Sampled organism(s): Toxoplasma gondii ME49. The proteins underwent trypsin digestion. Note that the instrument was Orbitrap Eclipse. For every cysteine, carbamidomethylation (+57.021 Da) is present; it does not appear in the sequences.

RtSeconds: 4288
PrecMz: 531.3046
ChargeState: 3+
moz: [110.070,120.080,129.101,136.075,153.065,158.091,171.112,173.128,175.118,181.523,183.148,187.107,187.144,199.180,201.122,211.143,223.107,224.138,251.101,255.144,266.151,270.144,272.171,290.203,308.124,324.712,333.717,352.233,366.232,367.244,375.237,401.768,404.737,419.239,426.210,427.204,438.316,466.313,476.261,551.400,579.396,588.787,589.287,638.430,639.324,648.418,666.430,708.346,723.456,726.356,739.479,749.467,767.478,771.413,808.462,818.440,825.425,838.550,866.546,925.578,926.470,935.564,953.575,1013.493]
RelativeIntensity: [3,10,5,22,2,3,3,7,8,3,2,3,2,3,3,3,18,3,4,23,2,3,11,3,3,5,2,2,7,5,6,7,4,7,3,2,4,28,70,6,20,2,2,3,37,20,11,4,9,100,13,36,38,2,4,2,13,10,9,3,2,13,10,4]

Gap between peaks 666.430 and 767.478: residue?
They sit 101.048 apart, and that matches threonine (T) (residue mass 101.048).

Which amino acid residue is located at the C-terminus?
Arginine (R).

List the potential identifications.
RPLVLSTVSYGFPR
ID confidence: 99%

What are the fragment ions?
120.080 → immonium F
136.075 → immonium Y
158.091 → y1-NH3+
173.128 → internal LS-CO
175.118 → y1+
183.148 → internal PL-CO
187.107 → internal VS
201.122 → internal LS
211.143 → internal PL
223.107 → internal SY-CO
251.101 → internal SY
255.144 → y2-NH3+
272.171 → y2+
290.203 → b5++
308.124 → internal SYG
324.712 → b6-H2O++
333.717 → b6++
367.244 → b3+
375.237 → b7-H2O++
419.239 → y3+
438.316 → a4+
466.313 → b4+
476.261 → y4+
551.400 → a5+
579.396 → b5+
638.430 → a6+
639.324 → y5+
648.418 → b6-H2O+
666.430 → b6+
708.346 → y6-H2O+
726.356 → y6+
739.479 → a7+
749.467 → b7-H2O+
767.478 → b7+
825.425 → y7+
838.550 → a8+
866.546 → b8+
925.578 → a9+
926.470 → y8+
935.564 → b9-H2O+
953.575 → b9+
1013.493 → y9+